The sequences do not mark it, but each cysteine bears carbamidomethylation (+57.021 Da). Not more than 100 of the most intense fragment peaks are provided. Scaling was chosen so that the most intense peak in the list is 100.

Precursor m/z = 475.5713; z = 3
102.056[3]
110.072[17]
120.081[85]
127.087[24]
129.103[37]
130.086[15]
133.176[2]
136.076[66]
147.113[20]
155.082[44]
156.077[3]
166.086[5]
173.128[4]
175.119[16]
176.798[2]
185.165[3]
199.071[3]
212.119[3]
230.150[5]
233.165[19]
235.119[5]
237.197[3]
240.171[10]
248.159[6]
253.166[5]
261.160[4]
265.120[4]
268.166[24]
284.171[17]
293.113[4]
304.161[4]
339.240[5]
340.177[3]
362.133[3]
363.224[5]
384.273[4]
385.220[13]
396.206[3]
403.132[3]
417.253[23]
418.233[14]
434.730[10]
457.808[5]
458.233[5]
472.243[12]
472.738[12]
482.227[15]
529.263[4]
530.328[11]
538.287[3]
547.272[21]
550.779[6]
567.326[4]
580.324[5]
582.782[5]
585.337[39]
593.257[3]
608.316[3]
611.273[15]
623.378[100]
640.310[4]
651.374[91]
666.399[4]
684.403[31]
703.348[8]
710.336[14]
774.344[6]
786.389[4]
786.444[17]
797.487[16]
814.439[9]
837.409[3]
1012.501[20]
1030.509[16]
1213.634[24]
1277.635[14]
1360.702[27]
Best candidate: FLRPHYESM[+15.9949]TK
Confidence in the match: 0.99
Modifications: oxidation on M9; Elemental formula: C64H97N17O18S; Theoretical neutral mass: 1423.6918 Da; Share of listed intensity explained: 62%; Cleavages seen: 9 of 10; Source protein: 26S proteasome regulatory subunit RPN1 (SMACR_04798, A0A8S9A7L0); Location: 101-111; Taxon: Sordaria macrospora
Fragment ions:
- 147.113: y1
- 248.159: y2
- 482.227: y4
- 611.273: y5
- 774.344: y6
- 582.782: y9^2
- 1277.635: y10
- 261.160: b2
- 417.253: b3
- 651.374: b5
- 814.439: b6
- 472.243: b7^2
- 1030.509: b8
- 129.103: y1-H2O
- 130.086: y1-NH3
- 230.150: y2-H2O
- 547.272: y5-CH4SO
- 593.257: y5-H2O
- 710.336: y6-CH4SO
- 550.779: y9-CH4SO^2
- 1213.634: y10-CH4SO
- 1012.501: b8-H2O
- 233.165: a2
- 623.378: a5
- 786.444: a6
- 235.119: int. PH
- 265.120: int. YE-CO
- 293.113: int. YE
- 102.056: E immonium
- 110.072: H immonium
- 120.081: F immonium
- 136.076: Y immonium

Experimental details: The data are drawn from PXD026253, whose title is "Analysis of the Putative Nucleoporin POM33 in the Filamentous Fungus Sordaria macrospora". Taxon: Sordaria macrospora. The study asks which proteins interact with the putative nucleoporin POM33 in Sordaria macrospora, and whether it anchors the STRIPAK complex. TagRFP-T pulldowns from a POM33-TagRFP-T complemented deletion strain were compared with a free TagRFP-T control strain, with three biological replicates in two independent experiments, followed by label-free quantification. Recorded for this sample: material: mycelium; medium: biomalt maize medium (BMM), liquid; time: 3 days growth; extract: anti-TagRFP-T pulldown, in-gel tryptic digest. Peptides were generated by digestion with trypsin. Recorded on Q Exactive HF. The software merged each recognised isotope cluster into one peak at charge 1.